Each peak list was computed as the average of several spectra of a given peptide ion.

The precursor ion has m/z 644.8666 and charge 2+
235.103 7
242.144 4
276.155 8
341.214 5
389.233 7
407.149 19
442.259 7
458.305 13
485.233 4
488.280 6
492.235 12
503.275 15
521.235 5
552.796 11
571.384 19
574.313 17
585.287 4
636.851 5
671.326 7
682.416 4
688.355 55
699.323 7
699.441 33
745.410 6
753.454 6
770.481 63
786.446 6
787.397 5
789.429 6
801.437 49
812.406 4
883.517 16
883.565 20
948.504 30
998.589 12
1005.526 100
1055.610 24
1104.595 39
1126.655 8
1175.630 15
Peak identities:
m/z 1005.526: y9
m/z 688.355: y6
m/z 801.437: y7
m/z 1104.595: y10
m/z 948.504: y8
m/z 574.313: y5
m/z 1175.630: y11
m/z 503.275: y4
m/z 552.796: y10 2+
m/z 276.155: y2
m/z 671.326: y6-NH3
m/z 389.233: y3
m/z 488.280: b5
m/z 786.446: b8
m/z 341.214: b4
Candidate sequences:
1. IAVGFLNANIEK (99%)
Chemical formula: C59H97N15O17 | Theoretical neutral mass: 1287.7187 Da | Share of listed intensity explained: 54%

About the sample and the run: Origin (species): Zea mays. Fragmentation method: CID.